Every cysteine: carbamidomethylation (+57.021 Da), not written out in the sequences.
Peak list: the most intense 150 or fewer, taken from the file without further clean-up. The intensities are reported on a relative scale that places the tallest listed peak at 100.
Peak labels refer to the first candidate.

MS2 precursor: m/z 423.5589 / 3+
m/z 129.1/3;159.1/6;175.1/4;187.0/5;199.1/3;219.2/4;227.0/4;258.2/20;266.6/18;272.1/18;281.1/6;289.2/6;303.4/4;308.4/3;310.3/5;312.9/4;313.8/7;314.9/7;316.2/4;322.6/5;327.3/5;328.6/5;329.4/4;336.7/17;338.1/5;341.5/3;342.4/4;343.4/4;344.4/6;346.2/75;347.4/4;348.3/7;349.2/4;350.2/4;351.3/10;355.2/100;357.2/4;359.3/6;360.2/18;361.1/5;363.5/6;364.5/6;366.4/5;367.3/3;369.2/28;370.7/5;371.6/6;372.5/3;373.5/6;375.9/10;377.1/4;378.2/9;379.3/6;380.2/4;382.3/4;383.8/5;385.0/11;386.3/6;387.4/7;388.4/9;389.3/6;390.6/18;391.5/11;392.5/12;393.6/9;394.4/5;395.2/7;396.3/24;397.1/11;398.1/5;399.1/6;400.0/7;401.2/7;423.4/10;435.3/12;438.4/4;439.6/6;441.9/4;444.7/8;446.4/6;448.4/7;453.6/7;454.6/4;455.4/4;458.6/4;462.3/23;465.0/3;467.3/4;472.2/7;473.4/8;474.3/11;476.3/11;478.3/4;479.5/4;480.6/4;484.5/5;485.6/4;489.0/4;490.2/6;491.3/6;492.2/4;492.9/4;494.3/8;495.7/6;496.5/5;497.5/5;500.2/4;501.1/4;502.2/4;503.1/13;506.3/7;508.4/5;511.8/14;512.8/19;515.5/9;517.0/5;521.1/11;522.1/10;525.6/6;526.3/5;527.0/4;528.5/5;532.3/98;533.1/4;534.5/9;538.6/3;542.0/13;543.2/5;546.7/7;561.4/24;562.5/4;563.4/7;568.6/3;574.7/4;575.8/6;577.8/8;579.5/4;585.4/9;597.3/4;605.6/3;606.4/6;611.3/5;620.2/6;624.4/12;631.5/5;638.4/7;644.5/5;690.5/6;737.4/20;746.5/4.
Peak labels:
272.1  y2 +PR
435.3  y3 +Y
474.3  b4
561.4  b5 +S
360.2  b7^2+ +TG
532.3  y4-H2O
346.2  y6-H2O^2+ or y6-NH3^2+
562.5  b5 M+1
Proposed sequence: KVVFSTGS[Formyl]YPR
How sure: moderate, 65%
Alternatives: KVVFST[Formyl]GSYPR - very weak, 20%
These differ only in where the modification sits.

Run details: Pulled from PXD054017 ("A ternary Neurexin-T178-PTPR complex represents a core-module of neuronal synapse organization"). The study covers Mus musculus and Rattus norvegicus. The protease used was trypsin. The fragment scans are low resolution (about ±0.5 m/z).